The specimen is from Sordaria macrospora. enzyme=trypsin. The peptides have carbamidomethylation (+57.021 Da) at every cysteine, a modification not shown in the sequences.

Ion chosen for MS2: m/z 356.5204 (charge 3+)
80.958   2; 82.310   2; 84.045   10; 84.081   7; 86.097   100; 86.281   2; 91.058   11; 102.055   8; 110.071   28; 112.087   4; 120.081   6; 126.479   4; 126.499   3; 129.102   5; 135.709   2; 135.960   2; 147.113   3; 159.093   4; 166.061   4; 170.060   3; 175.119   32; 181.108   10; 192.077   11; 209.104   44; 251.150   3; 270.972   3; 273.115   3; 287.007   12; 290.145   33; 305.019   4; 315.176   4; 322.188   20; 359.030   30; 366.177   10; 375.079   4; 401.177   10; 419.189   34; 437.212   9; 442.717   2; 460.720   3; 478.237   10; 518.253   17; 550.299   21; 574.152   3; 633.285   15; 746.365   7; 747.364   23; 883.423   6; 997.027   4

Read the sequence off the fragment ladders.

The neutral mass is 1066.539 Da for the 3+ precursor at m/z 356.5204.

y series, read from the C-terminus, beginning at water plus a proton (19.018):
y1 175.119: +156.101 = R
y2 290.145: +115.026 = D
y3 419.189: +129.044 = E
y4 518.253: +99.064 = V
y5 633.285: +115.032 = D
y6 746.365: +113.080 = L/I
y7 883.423: +137.058 = H
Step from the last y ion to MH+: 184.12 = a mass that would fit A + L/I

Take a proton (1.007) as the start and read the b series from the N-terminus:
b? 322.188: +321.181 = a gap (residues unknown)
b? 550.299: +228.111 = a mass that would fit D + L/I, or E + V, or M + P

That gives [184.12]HLDVEDR; these steps do not settle the rest. Leu and Ile weigh the same, so both are written L.

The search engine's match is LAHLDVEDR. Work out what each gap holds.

- LA: calculated 184.121, observed 184.12
Total: 1066.541 Da calculated, 1066.539 Da from the precursor.

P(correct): 99%
What each peak is: 175.119 y1+, 290.145 y2+, 419.189 y3+, 518.253 y4+, 633.285 y5+, 746.365 y6+, 883.423 y7+, 322.188 b3+, 550.299 b5+, 273.115 y2-NH3+, 401.177 y3-H2O+, 181.108 int(AH-CO), 209.104 int(AH), 251.150 int(HL), 366.177 int(HLD), 437.212 int(AHLD), 84.045 E-H2O immonium, 86.097 L/I immonium, 102.055 E immonium, 110.071 H immonium, 112.087 R-NH3 immonium